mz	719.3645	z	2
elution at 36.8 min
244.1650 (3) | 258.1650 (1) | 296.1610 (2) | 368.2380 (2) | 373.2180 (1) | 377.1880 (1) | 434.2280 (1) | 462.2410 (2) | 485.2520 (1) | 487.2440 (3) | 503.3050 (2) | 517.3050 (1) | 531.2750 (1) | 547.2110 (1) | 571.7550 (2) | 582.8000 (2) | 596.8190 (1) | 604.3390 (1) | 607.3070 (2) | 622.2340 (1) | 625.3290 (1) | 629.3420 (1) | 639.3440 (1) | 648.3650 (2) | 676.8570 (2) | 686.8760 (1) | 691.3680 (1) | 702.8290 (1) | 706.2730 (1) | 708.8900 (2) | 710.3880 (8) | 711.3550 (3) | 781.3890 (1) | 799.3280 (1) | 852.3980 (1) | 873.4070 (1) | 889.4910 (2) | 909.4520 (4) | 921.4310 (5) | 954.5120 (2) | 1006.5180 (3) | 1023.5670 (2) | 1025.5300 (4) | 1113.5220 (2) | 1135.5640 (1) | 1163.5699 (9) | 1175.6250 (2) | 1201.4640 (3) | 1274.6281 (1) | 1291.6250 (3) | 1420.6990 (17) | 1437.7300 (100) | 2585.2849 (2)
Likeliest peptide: SSW(diox)RVVSSIEQK (35%)
Precursor neutral mass: 1436.714 Da
What each peak is:
- 517.3050: y4
- 604.3390: y5
- 691.3680: y6
- 889.4910: y8
- 921.4310: b8
- 1163.5699: b10
- 1291.6250: b11
- 1437.7300: precursor

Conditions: The material is from Homo sapiens. Sample details: material: esophageal biopsy. Digestion was done with trypsin. Measurements were performed with timsTOF Pro 2 as the instrument.